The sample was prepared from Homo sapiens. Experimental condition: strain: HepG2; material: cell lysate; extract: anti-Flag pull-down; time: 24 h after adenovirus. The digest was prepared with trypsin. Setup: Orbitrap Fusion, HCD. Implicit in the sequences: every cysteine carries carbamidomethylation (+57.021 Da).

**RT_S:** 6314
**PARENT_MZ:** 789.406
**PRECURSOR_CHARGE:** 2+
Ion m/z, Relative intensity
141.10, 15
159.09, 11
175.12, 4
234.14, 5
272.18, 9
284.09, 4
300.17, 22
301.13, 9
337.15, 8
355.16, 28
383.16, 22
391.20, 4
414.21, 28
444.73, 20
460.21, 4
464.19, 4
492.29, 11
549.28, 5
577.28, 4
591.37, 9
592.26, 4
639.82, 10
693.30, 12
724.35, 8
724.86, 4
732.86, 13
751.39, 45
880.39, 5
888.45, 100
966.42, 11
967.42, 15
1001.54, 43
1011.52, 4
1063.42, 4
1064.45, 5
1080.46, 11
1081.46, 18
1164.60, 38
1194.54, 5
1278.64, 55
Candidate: IWNYIHCVFGIR
Reliability: high
Modified residues: only the fixed ones
Formula: C75H108N20O16S
Explained intensity: 71%
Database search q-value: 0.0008
From protein: Sestrin-2 (SESN2, P58004)
Residues: 393-404
Protein's organism: Homo sapiens
Termini: one end was not made by the enzyme
Labelled peaks: 175.12: y1, 492.29: y4, 591.37: y5, 751.39: y6, 888.45: y7, 444.73: y7²⁺, 1001.54: y8, 1164.60: y9, 1278.64: y10, 639.82: y10²⁺, 732.86: y11²⁺, 300.17: b2, 414.21: b3, 577.28: b4, 724.35: y11-NH3²⁺, 272.18: a2, 549.28: a4, 301.13: internal WN, 391.20: internal NYI, 464.19: internal WNY, 159.09: imm W